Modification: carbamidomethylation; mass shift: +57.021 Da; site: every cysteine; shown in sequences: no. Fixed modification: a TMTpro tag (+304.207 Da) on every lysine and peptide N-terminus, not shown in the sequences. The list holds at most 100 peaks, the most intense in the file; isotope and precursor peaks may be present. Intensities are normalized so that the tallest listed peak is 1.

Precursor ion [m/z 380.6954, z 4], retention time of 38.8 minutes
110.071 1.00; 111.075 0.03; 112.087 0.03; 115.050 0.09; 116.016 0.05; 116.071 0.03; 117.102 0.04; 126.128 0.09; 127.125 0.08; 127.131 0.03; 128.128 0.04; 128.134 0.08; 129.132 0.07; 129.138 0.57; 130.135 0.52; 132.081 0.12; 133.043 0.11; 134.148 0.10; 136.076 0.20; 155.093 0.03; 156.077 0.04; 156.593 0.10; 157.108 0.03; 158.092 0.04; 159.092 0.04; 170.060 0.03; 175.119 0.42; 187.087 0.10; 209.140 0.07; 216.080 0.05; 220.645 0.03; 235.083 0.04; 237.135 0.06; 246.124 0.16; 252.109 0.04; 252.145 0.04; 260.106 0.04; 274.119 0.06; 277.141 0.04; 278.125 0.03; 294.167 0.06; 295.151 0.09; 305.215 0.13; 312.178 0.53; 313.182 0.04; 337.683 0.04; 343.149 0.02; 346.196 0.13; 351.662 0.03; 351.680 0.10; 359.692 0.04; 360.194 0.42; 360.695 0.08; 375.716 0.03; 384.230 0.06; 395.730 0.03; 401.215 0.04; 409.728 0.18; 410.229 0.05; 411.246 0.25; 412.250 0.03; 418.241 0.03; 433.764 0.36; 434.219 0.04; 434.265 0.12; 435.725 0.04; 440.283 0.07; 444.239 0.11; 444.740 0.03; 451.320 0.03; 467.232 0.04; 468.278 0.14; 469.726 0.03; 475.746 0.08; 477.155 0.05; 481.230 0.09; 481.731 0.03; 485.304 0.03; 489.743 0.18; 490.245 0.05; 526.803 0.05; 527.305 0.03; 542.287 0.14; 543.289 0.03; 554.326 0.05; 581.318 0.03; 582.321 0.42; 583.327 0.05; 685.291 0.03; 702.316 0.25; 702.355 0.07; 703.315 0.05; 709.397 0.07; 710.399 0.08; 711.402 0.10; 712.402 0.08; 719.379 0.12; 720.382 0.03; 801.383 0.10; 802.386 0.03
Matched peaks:
175.119,y1+
312.178,y2+
156.593,y2++
411.246,y3+
542.287,y4+
702.316,y5+
351.662,y5++
801.383,y6+
469.726,y7++
468.278,b1+
582.321,b2+
719.379,b3+
360.194,b3++
409.728,b4++
489.743,b5++
157.108,y1-H2O+
158.092,y1-NH3+
294.167,y2-H2O+
295.151,y2-NH3+
685.291,y5-NH3+
343.149,y5-NH3++
702.355,b3-NH3+
351.680,b3-NH3++
401.215,b4-NH3++
481.230,b5-NH3++
440.283,a1+
554.326,a2+
209.140,int HV-CO
237.135,int HV
252.109,int NH
260.106,int VC
110.071,imm(H)
112.087,imm(R-NH3)
133.043,imm(C(cam))
136.076,imm(Y)
305.215,cleaved tag
126.128,reporter ion
127.125,reporter ion
127.131,reporter ion
128.128,reporter ion
128.134,reporter ion
129.132,reporter ion
129.138,reporter ion
130.135,reporter ion
134.148,reporter ion
111.075,imm(H) iso1
313.182,y2+ iso1
360.695,b3++ iso1
410.229,b4++ iso1
412.250,y3+ iso1
481.731,b5-NH3++ iso1
490.245,b5++ iso1
543.289,y4+ iso1
583.327,b2+ iso1
703.315,y5+ iso1
720.382,b3+ iso1
802.386,y6+ iso1
Peptide call: YNHVCMVHR (prob. 0.99)
Intensity explained: 74%; Cleavages seen: 8 of 8; From protein: Tryptophan 2,3-dioxygenase (Tdo2, P48776); Measured neutral mass: 1518.752 Da; Stretches of unproven order: none

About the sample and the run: The study covers Acyrthosiphon pisum and Mus musculus. The sample: material: tissue membrane protein fraction (pooled TMT mix of six tissues); tmt channels: kidney, heart, brain, liver, brown adipose tissue, white adipose tissue (2 replicates each), tissue mixture; extract: SDC-ACE enriched de-palmitoylated peptides; method: TMTpro labelling, high pH RP fractionation, Orbitrap Exploris 480, HCD; fraction: high pH fraction 04. The enzyme used for digestion was trypsin. Fragment ions were generated by HCD.